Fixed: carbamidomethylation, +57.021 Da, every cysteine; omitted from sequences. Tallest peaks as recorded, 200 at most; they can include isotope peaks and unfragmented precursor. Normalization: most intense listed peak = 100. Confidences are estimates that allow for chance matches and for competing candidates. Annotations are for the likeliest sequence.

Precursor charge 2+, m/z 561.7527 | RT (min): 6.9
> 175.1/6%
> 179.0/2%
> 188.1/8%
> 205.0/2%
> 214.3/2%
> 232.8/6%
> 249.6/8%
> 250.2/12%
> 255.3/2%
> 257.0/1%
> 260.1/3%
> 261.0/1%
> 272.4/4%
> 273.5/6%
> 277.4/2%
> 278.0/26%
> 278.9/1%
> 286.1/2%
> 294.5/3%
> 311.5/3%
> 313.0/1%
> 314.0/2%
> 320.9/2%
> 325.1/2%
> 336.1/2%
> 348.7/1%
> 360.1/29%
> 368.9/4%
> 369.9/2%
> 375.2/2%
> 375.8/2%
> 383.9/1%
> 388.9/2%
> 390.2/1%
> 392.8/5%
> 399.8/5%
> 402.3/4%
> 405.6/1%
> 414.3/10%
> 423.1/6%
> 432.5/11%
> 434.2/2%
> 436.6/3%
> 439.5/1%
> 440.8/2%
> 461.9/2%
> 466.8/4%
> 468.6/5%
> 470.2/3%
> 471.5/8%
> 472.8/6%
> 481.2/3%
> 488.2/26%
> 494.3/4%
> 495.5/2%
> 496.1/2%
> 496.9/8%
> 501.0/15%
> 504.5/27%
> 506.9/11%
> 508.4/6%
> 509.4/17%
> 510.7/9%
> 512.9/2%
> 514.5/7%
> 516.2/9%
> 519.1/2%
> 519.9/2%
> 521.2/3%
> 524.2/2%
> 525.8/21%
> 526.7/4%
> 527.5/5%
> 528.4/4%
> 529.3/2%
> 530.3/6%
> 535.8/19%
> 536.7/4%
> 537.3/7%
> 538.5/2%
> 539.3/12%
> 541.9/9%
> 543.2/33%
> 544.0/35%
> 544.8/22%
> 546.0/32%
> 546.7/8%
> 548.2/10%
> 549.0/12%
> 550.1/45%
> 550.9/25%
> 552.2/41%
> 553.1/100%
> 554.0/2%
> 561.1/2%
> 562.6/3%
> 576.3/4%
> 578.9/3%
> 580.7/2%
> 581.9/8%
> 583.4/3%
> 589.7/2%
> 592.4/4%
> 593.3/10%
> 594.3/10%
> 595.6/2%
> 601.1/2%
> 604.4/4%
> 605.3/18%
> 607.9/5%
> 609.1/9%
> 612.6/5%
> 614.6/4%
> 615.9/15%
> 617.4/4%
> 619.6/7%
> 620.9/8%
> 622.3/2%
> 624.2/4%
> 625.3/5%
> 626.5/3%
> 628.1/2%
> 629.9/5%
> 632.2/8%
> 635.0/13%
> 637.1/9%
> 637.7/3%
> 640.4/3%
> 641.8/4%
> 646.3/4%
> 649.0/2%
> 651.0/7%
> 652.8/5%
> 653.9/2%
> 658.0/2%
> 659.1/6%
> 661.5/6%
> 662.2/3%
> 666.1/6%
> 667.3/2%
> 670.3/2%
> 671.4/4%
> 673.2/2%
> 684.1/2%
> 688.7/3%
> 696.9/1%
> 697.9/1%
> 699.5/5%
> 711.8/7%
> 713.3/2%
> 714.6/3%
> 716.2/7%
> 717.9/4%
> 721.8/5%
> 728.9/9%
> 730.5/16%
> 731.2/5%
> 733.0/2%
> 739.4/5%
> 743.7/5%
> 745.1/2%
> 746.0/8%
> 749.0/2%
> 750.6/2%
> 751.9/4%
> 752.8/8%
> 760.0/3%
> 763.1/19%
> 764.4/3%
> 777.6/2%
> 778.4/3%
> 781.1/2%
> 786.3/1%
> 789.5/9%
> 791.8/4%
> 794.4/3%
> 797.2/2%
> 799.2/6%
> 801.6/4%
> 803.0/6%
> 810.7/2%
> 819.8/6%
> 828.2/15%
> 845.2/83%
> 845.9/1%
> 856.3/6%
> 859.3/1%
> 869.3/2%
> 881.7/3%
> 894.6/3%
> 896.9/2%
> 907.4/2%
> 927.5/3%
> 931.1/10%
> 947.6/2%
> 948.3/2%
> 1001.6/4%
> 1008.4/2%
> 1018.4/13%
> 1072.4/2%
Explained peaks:
- y7, 845.2
- y3, 360.1
- y4, 488.2
- b2, 278.0
- b6, 763.1
- y7-NH3, 828.2
- b5, 635.0
- y1, 175.1
Best match: NYDNQQGQR - 99%
Modifications: none
Formula: C44H67N17O18
Precursor error: +5.2 ppm
Backbone bonds with an ion: 4 of 8
Taxon: Trichococcus patagoniensis
Order taken from the database: N1-Y2, D3-Q5, G7-Q8

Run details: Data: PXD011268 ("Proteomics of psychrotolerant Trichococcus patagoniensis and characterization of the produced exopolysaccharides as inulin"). Organism of origin: Trichococcus patagoniensis. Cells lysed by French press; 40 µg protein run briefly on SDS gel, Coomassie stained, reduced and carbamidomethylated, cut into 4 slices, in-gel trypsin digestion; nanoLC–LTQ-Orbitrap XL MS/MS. Conditions of this sample: strain: DSM 18806T; material: cells; treatment: growth at 0 °C; extract: French press lysate, in-gel tryptic digest; fraction: gel slice d. The peptides result from digestion with trypsin. Fragmentation mode: CID. Fragment m/z values are accurate only to about 0.5.